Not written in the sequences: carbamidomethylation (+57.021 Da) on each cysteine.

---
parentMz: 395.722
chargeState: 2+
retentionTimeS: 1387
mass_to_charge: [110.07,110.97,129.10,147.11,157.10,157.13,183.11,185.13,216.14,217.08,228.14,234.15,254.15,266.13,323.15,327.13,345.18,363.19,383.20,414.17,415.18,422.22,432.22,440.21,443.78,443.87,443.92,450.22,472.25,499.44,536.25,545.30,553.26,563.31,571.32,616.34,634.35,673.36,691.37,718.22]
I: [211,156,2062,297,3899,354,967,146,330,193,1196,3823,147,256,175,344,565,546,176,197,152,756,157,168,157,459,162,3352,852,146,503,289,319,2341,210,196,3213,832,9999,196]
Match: VGALSESK
Chance of being right: 99%
Lower-ranked matches: none in contention
Modified residues: none | Formula: C33H59N9O13 | Bond coverage: 7 of 7 | Neutral mass: 789.429 Da
Ion assignments: y7 at 691.37, b2 at 157.10, y2 at 234.15, y4 at 450.22, y6 at 634.35, y5 at 563.31, a2 at 129.10, b3 at 228.14, y7-H2O at 673.36, y3-H2O at 345.18, y3 at 363.19, int. AL-CO at 157.13, y2-H2O at 216.14, y1 at 147.11, y5-H2O at 545.30, y6-H2O at 616.34, int. SE at 217.08, y4-H2O at 432.22, int. AL at 185.13

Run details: Species sampled: Homo sapiens. Fragmented using HCD.